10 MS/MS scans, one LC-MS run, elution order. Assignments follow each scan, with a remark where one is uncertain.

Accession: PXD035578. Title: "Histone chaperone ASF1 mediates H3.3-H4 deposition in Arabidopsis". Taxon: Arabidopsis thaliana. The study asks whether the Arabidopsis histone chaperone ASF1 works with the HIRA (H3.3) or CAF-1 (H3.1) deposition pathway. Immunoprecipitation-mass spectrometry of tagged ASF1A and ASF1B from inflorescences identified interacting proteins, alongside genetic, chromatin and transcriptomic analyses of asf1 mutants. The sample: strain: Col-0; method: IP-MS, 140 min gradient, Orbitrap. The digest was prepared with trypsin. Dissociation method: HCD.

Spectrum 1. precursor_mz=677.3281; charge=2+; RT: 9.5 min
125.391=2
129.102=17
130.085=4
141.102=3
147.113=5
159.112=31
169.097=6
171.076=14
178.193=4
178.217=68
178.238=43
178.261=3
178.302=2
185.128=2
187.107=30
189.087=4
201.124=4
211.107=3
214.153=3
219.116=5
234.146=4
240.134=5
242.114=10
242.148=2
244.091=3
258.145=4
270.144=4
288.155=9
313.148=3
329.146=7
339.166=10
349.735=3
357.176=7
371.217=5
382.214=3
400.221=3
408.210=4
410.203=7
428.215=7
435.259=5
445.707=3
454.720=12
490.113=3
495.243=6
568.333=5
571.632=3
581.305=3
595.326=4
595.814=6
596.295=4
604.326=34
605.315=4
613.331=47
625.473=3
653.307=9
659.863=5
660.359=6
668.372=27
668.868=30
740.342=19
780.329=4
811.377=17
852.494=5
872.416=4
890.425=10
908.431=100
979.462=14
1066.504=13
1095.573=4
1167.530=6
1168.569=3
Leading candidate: SVTSAPASGTSSSSK (0.99)
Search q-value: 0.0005; Order taken from the database: S1-V2
Fragment annotation:
ion	m/z
y10	908.43
a2	159.11
b2	187.11
y8	740.34
y1-H2O	129.10
y9	811.38
y11	979.46
internal TS-H2O	171.08
y12	1066.50
y10++	454.72
y10-H2O	890.43
y7	653.31
b3	288.16
b5-H2O	428.22
b4-H2O	357.18
y5	495.24
y13	1167.53
b2-H2O	169.10
y1	147.11
internal APA	240.13
b3-H2O	270.14
y4	408.21
y2	234.15
y6	596.30
y1-NH3	130.09
internal VT	201.12
internal TS	189.09
y10-H2O++	445.71
internal PASG	313.15

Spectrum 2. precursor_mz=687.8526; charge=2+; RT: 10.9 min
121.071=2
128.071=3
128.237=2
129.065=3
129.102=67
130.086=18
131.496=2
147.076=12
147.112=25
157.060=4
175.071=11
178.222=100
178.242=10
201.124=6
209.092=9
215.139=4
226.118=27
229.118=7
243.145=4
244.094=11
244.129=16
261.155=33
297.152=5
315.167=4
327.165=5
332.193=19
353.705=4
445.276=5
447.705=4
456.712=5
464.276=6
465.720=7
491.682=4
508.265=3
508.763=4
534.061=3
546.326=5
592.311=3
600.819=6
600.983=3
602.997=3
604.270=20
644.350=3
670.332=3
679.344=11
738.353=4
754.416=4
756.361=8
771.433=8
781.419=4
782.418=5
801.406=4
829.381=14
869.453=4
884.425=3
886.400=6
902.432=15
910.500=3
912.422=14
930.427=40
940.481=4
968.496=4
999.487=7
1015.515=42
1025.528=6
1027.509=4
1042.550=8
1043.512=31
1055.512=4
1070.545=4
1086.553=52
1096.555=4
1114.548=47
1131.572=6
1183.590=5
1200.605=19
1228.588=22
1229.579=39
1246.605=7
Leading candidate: SSSADRPQTLANK (0.99)
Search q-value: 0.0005; Order taken from the database: S3-D5, P7-Q8
Fragment annotation:
ion	m/z
y1-H2O	129.10
a11	1086.55
b11	1114.55
a10	1015.52
b9	930.43
y2	261.16
b10	1043.51
internal PQ	226.12
y1	147.11
b12	1228.59
b6	604.27
y3	332.19
y1-NH3	130.09
y2-NH3	244.13
a9	902.43
b9-H2O	912.42
b8	829.38
a2	147.08
b2	175.07
b3-H2O	244.09
p-NH3++	679.34
y7	771.43
b9++	465.72
y9-NH3	1025.53
y8++	464.28
y11++	600.82
y4	445.28
b9-H2O++	456.71
y5	546.33
internal PQT	327.17
y2-H2O	243.15
y3-NH3	315.17
b2-H2O	157.06
y7-NH3	754.42
internal TL	215.14
y8-NH3	910.50
y11-NH3++	592.31

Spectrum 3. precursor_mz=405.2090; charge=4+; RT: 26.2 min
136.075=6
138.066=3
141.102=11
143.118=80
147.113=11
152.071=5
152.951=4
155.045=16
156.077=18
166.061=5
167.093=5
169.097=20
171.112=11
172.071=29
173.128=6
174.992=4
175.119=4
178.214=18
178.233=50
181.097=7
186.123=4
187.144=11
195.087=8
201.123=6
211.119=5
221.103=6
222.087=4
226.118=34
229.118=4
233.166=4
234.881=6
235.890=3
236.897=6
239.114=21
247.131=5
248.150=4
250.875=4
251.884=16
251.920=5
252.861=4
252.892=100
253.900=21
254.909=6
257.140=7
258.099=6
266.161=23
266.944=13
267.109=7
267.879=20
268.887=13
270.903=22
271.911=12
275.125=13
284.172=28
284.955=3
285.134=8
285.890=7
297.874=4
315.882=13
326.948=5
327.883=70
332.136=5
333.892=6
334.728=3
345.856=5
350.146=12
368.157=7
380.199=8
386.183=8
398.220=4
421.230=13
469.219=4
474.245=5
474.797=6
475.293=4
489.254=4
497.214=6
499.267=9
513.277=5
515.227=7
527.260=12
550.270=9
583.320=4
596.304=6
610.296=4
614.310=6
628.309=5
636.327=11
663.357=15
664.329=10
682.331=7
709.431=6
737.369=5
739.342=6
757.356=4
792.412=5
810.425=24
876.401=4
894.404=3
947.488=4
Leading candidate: AVGNVETHFIEHHK (0.98)
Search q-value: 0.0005; Order taken from the database: A1-V2, G3-T7
Fragment annotation:
ion	m/z
a2	143.12
y2	284.17
y6	810.43
y2-H2O	266.16
y5	663.36
y3	421.23
b2	171.11
y1	147.11
y4	550.27
y6-H2O	792.41
y3++	211.12
y7++	474.25
y7	947.49

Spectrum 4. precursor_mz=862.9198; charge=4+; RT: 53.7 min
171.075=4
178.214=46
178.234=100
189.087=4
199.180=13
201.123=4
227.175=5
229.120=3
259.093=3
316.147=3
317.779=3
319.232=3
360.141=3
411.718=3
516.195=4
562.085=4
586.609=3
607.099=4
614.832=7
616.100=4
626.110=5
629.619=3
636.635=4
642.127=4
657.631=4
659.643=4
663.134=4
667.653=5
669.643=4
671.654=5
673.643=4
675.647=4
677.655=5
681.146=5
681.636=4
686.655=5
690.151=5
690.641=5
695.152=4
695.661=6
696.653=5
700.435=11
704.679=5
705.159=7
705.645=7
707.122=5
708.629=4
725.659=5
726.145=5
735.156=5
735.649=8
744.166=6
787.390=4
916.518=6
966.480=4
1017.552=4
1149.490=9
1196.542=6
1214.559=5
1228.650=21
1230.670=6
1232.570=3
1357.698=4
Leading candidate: ESSTEEVKPSASIATEEVSEEPNTSEPQVTKK with an M+1 precursor (0.60)
Fragment annotation:
ion	m/z
y11	1228.65
y6	700.44
y11++	614.83
y8	916.52
b12-H2O	1214.56
y14++	787.39
a2	189.09
b5-H2O	516.20
y9	1017.55
y12	1357.70
b12	1232.57

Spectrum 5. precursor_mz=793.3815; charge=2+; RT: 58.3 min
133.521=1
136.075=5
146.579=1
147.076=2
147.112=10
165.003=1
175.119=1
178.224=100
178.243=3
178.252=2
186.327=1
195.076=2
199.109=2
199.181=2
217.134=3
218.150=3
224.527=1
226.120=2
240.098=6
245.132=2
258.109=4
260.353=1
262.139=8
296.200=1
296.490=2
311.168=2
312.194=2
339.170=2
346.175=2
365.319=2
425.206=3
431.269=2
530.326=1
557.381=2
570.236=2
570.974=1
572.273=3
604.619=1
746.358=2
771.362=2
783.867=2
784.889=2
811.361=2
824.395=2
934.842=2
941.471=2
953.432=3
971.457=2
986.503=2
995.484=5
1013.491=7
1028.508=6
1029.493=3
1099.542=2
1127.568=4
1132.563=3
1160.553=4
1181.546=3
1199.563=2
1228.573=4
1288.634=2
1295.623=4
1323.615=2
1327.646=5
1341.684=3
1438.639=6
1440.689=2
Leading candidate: EQVEERLEFYDK with an M+1 precursor (0.99)
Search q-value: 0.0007; Order taken from the database: E1-Q2, E5-R6, L7-E8
Fragment annotation:
ion	m/z
y1	147.11
y2	262.14
b8	1013.49
b2-H2O	240.10
b11	1438.64
Imm-Y	136.08
y10	1327.65
b8-H2O	995.48
a10	1295.62
b9	1160.55
b2	258.11
y9	1228.57
y3	425.21
y4	572.27
a9	1132.56
b6	771.36
y8	1099.54
b3-H2O	339.17
p-H2O++	783.87
b10	1323.62

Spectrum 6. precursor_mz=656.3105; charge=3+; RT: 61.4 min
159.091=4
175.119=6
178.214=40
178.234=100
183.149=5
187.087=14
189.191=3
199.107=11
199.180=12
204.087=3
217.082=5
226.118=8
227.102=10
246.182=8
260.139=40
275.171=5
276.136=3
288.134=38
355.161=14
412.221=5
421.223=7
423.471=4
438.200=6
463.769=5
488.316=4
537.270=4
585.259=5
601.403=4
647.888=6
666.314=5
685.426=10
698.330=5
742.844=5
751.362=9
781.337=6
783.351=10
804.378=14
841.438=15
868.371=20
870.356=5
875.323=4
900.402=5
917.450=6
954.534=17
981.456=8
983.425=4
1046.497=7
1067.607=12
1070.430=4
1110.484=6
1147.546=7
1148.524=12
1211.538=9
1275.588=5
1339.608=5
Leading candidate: TWLPEQTEISDEDM[Oxidation]KK with an M+1 precursor (0.99)
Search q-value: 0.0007; Order taken from the database: T1-W2, P4-E5, D13-K16
Fragment annotation:
ion	m/z
a2	260.14
b2	288.13
y7	868.37
internal PEQ	355.16
y7-CH4SO	804.38
y13++	783.35
y10	1211.54
y8	981.46
y9-CH4SO	1046.50
y10-CH4SO	1147.55
y6	781.34
y9	1110.48
internal PEQTEI	698.33
y5	666.31
y11	1339.61
Imm-W	159.09
y4	537.27

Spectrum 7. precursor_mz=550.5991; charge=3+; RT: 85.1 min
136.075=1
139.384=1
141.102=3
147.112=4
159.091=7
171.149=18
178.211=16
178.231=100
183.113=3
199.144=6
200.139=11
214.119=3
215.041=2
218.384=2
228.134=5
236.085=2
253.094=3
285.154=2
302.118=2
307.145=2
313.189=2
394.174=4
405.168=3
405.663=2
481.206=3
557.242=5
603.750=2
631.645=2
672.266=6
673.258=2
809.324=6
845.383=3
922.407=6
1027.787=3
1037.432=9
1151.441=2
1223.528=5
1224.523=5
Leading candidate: VVNLWDLHDYSC[Carbamidomethyl]K with an M+1 precursor (0.99)
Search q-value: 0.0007; Order taken from the database: none
Fragment annotation:
ion	m/z
a2	171.15
y8	1037.43
Imm-W	159.09
y5	672.27
y6	809.32
b2	199.14
y7	922.41
y9 M+1	1224.52
y4	557.24
y9	1223.53
y1	147.11
y3	394.17
internal DLHD	481.21
y6++	405.17
y9-NH3++	603.75
b3	313.19
y2	307.15
Imm-Y	136.08

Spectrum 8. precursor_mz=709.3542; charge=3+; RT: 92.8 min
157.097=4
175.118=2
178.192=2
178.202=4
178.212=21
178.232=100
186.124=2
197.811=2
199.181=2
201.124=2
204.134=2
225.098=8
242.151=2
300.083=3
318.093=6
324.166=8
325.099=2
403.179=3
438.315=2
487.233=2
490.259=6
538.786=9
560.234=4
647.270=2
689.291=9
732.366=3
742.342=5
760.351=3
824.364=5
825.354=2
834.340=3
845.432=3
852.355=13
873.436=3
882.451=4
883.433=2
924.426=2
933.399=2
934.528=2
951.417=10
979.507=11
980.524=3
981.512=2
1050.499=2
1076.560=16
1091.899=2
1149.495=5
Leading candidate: SHVYSDYVVPPSYDSLLGK (0.99)
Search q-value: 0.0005; Order taken from the database: S1-H2, S5-D6, S12-L17, G18-K19
Fragment annotation:
ion	m/z
y10	1076.56
b7	852.36
y9	979.51
b8	951.42
b6	689.29
y10++	538.79
b3	324.17
b2	225.10
y9++	490.26
internal PPSYD	560.23
y8	882.45
b7-H2O	834.34
b4	487.23
internal PPSYDS	647.27
b9	1050.50
b8-H2O	933.40
y2-H2O	186.12
y2	204.13

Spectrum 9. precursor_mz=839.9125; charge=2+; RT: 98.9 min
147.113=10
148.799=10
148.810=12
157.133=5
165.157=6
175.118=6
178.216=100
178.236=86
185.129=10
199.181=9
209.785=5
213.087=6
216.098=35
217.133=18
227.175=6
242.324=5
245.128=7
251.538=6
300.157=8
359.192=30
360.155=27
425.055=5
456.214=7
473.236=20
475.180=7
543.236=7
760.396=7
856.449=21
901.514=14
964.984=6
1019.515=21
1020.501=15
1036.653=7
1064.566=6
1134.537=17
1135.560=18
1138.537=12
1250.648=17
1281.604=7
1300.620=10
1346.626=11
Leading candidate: LADPFDYGGGLVNPDK with an M+1 precursor (0.99)
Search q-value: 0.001; Order taken from the database: L1-A2, G8-V12, P14-D15
Fragment annotation:
ion	m/z
y3	359.19
internal DPF	360.16
y9	856.45
y10	1019.52
y4	473.24
y11	1134.54
b2	185.13
y1	147.11
b3	300.16
y12	1281.60
y4-NH3	456.21
internal DPFD	475.18
a2	157.13

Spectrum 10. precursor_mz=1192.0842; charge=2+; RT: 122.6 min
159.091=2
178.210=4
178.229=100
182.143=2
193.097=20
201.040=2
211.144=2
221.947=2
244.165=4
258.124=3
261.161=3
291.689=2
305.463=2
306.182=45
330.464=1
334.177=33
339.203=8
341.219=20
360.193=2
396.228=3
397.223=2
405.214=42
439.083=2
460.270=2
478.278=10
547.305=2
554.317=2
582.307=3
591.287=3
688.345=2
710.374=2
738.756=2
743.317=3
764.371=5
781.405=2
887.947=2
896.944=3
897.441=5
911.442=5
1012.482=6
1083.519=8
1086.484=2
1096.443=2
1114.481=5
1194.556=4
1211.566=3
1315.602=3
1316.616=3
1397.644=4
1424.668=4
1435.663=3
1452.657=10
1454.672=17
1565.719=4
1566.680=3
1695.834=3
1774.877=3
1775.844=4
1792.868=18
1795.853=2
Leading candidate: [Carbamidomethyl]-YIAWPLQGWQATFGGGDHPPK (0.75)
Fragment annotation:
ion	m/z
a2	306.18
b3	405.21
b2	334.18
y3	341.22
a1	193.10
y17	1792.87
y14	1454.67
y4	478.28
y11	1083.52
internal PLQ	339.20
y10	1012.48
y8	764.37
y9	911.44
y17++ M+1	897.44
y12-NH3	1194.56
y13	1397.64
y17-NH3	1775.84
y2	244.17
y15-NH3	1565.72
internal AW	258.12
b4	591.29
y16	1695.83
y12	1211.57
y17-H2O	1774.88
internal PLQGW	582.31
y17++	896.94
internal WPL	397.22
Imm-W	159.09
y17-H2O++	887.95
y4-H2O	460.27
internal PL	211.14
b5	688.35